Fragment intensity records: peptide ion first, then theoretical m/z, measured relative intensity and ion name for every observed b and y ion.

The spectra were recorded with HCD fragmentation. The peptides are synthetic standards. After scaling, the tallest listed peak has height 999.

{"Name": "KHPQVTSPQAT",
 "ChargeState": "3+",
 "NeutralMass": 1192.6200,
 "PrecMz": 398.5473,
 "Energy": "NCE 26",
 "moz": [120.066, 182.111, 191.103, 246.140, 266.161, 295.674, 346.198, 389.714, 416.214, 438.240, 491.272, 502.270, 537.788, 590.341, 691.389, 778.421, 1003.532],
 "h": [999, 27, 397, 84, 358, 100, 88, 506, 40, 275, 246, 504, 122, 149, 143, 485, 35],
 "ion": ["y1", "b3(2+)", "y2", "b4(2+)", "b2", "b5(2+)", "b6(2+)", "b7(2+)", "y4", "b8(2+)", "b4", "b9(2+)", "b10(2+)", "b5", "b6", "b7", "b9"]}

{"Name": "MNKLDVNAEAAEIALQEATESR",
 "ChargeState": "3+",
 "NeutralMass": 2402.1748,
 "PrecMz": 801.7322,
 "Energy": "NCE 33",
 "moz": [175.119, 244.138, 246.091, 262.151, 374.186, 391.194, 408.208, 410.693, 443.726, 487.270, 492.241, 508.247, 543.766, 563.278, 579.285, 602.297, 643.806, 692.321, 700.348, 701.365, 735.867, 815.408, 820.380, 886.445, 933.464, 1004.501, 1015.488, 1015.505, 1086.525, 1117.585, 1157.562, 1246.627, 1286.604, 1317.664, 1388.702, 1399.689, 1470.726],
 "h": [198, 26, 43, 439, 52, 156, 27, 26, 56, 91, 322, 135, 188, 590, 124, 119, 128, 759, 48, 151, 24, 74, 999, 135, 910, 986, 191, 191, 135, 367, 105, 179, 330, 87, 38, 52, 54],
 "ion": ["y1", "b4(2+)", "b2", "y2", "b3", "y3", "b7(2+)", "y7(2+)", "b8(2+)", "b4", "y4", "b9(2+)", "b10(2+)", "y5", "b11(2+)", "b5", "b12(2+)", "y6", "b13(2+)", "b6", "b14(2+)", "b7", "y7", "b8", "y8", "y9", "b9", "y19(2+)", "b10", "y10", "b11", "y11", "b12", "y12", "y13", "b13", "b14"]}

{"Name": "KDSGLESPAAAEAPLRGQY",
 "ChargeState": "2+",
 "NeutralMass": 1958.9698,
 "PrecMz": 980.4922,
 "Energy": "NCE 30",
 "moz": [244.129, 310.140, 331.161, 367.161, 388.183, 501.267, 523.262, 622.325, 630.309, 636.346, 717.341, 733.399, 797.415, 804.436, 814.394, 825.926, 858.931, 885.431, 889.955, 916.445, 933.479, 956.468, 1004.516, 1027.505, 1075.553, 1146.590, 1156.548, 1227.585, 1243.643, 1330.675, 1459.718],
 "h": [225, 18, 134, 10, 50, 229, 75, 46, 394, 31, 497, 477, 159, 448, 23, 38, 27, 119, 207, 33, 260, 154, 420, 95, 249, 122, 121, 134, 999, 484, 128],
 "ion": ["b2", "y2", "b3", "y3", "b4", "b5", "y4", "y12(2+)", "b6", "y5", "b7", "y6", "b16(2+)", "y7", "b8", "b17(2+)", "y17(2+)", "b9", "b18(2+)", "y18(2+)", "y8", "b10", "y9", "b11", "y10", "y11", "b12", "b13", "y12", "y13", "y14"]}

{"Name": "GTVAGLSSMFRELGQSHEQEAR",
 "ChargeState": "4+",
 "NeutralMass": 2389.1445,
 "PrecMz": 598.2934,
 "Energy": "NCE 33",
 "moz": [159.076, 175.119, 246.156, 258.145, 329.182, 385.183, 428.699, 503.257, 521.239, 577.781, 602.285, 631.295, 632.300, 668.990, 687.997, 711.676, 720.353, 744.699, 769.359, 778.382, 793.887, 856.391, 859.407, 902.923, 944.455, 946.439, 951.460, 1002.981, 1031.492],
 "h": [128, 251, 191, 148, 155, 152, 81, 119, 57, 68, 121, 417, 227, 301, 999, 972, 54, 59, 130, 77, 78, 84, 178, 222, 97, 919, 71, 72, 177],
 "ion": ["b2", "y1", "y2", "b3", "b4", "y6(2+)", "y7(2+)", "y4", "y9(2+)", "y10(2+)", "y15(3+)", "y16(3+)", "y5", "y17(3+)", "y18(3+)", "y19(3+)", "y12(2+)", "y20(3+)", "y6", "y21(3+)", "y13(2+)", "y7", "y14(2+)", "y15(2+)", "b18(2+)", "y16(2+)", "b10", "y17(2+)", "y18(2+)"]}

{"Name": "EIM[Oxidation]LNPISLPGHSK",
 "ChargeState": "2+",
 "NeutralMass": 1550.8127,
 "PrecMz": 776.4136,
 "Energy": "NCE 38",
 "moz": [147.113, 234.145, 243.134, 371.204, 390.169, 428.225, 503.253, 525.278, 638.362, 725.394, 838.478, 935.531, 1049.574, 1162.658],
 "h": [71, 66, 124, 165, 274, 80, 15, 999, 118, 209, 42, 460, 91, 21],
 "ion": ["y1", "y2", "b2", "y3", "b3", "y4", "b4", "y5", "y6", "y7", "y8", "y9", "y10", "y11"]}

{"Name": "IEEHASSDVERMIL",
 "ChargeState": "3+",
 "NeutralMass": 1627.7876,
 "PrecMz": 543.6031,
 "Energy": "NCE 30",
 "moz": [132.102, 243.134, 245.186, 380.723, 435.185, 509.235, 532.328, 580.273, 627.291, 661.370, 667.305, 692.812, 749.354, 758.359, 760.439, 869.364, 875.466, 1049.530],
 "h": [999, 195, 493, 106, 85, 120, 216, 129, 649, 899, 67, 996, 252, 172, 534, 216, 148, 87],
 "ion": ["y1", "b2", "y2", "y6(2+)", "b8(2+)", "b4", "y4", "b5", "b11(2+)", "y5", "b6", "b12(2+)", "b13(2+)", "y13(2+)", "y6", "b8", "y7", "y9"]}

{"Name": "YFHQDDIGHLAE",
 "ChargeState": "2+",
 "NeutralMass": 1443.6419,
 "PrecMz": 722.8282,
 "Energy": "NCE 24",
 "moz": [148.060, 219.098, 311.139, 332.182, 448.198, 469.241, 499.233, 526.262, 557.241, 567.762, 576.257, 613.783, 639.346, 641.297, 649.302, 691.283, 754.373, 806.310, 869.400, 919.394, 976.416, 997.458, 1113.475, 1134.517, 1226.559, 1281.586],
 "h": [50, 46, 41, 70, 275, 69, 4, 114, 936, 999, 73, 861, 124, 145, 856, 50, 52, 140, 104, 94, 116, 133, 118, 92, 17, 3],
 "ion": ["y1", "y2", "b2", "y3", "b3", "y4", "y9(2+)", "y5", "b9(2+)", "y10(2+)", "b4", "b10(2+)", "y6", "y11(2+)", "b11(2+)", "b5", "y7", "b6", "y8", "b7", "b8", "y9", "b9", "y10", "b10", "y11"]}